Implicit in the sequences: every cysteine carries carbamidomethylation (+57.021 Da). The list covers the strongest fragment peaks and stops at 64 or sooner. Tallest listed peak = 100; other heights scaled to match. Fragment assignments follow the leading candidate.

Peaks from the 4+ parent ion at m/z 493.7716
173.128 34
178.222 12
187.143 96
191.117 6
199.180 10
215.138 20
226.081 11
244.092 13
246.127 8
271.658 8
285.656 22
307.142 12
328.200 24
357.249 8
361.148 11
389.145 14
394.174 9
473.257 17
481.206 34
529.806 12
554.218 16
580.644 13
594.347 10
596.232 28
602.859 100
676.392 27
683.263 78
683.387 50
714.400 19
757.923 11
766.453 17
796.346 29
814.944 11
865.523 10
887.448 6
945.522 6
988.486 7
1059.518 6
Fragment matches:
  187.143 y3++
  766.453 y6
  865.523 y7
  602.859 y10++
  676.392 y11++
  757.923 y12++
  814.944 y13++
  215.138 b2
  594.347 y10-NH3++
  554.218 int ENYF
Putative peptide: TLENYFPNKVHQQLIK, confident, 99%
Modified residues: none
Molecular formula: C91H142N24O25
Calculated monoisotopic mass: 1971.0578 Da
Precursor mass error: -0.3 ppm
Cleavages seen: 8 of 15
From protein: Small ribosomal subunit protein uS9 (rpsI, A0QSP9)
Location: 54-69
Organism: Mycolicibacterium smegmatis
Residues whose order the peaks leave open: T1-L2, P7-K9, H11-Q13, L14-K16
Likely also present: CLKAPILSDSSCK (3+, m/z 493.58): y2 307.142, y3 394.174, y4 481.206, y5 596.232, y6 683.263, b6 683.387, y7 796.346

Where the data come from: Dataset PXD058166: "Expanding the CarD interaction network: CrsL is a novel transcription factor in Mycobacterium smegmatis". Sample: Mycolicibacterium smegmatis. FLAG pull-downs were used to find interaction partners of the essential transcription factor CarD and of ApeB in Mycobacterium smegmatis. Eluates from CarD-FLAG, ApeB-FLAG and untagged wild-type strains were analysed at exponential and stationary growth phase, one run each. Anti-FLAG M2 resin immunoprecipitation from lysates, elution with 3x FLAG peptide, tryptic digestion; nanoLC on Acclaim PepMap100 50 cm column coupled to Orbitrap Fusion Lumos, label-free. Experimental condition: material: cells; genotype: CarD-FLAG; treatment: anhydrotetracycline induction; dose: 1 ng/mL anhydrotetracycline; time: exponential phase (6 h); medium: Middlebrook 7H9 with 0.2% glycerol and 0.05% Tween 80; extract: anti-FLAG immunoprecipitation eluate. The digest was prepared with trypsin. Peptides were fragmented with HCD and the spectra were recorded on Orbitrap Fusion Lumos.